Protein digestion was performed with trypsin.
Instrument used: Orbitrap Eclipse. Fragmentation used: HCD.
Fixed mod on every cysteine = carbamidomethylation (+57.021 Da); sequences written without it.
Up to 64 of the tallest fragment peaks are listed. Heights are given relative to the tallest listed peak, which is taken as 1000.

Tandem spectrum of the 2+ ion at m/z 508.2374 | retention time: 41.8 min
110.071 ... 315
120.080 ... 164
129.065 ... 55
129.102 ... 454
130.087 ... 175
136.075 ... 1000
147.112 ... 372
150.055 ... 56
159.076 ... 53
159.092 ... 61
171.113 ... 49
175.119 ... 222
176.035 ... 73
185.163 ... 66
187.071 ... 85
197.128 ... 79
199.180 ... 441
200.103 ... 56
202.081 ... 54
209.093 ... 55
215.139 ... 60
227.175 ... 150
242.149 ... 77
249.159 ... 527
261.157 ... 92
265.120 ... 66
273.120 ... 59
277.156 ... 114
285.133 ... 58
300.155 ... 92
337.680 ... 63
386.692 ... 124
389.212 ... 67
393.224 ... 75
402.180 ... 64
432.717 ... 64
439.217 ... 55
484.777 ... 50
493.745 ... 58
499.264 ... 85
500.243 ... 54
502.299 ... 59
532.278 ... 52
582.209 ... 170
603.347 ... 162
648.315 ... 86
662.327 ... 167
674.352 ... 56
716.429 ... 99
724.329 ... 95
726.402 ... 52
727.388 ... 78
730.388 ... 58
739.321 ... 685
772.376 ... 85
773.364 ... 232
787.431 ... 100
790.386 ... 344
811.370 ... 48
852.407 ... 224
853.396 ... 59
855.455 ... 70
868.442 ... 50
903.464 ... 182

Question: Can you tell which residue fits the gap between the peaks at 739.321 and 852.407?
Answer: The spacing comes out at 113.086. That corresponds to leucine or isoleucine (L/I), residue mass 113.084.

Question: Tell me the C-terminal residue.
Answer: K (lysine).

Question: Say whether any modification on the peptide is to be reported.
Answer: No reportable modification.

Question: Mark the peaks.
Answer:
y1 +K 147.112
y3 +YE 439.217
y6 +GQD 739.321
y7 +L 852.407
b2 +YL 277.156
y1-H2O 129.102
y1-NH3 130.087
a2 249.159
imm Y 136.075

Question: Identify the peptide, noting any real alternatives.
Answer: YLGQDYEK (98%)
Probable second peptide in the scan: ILQCLQNK, 2+, precursor 508.78. Ions: b2 227.175, y2 261.157, y3 389.212, y4 502.299, y5 662.327, y6 790.386, y7 903.464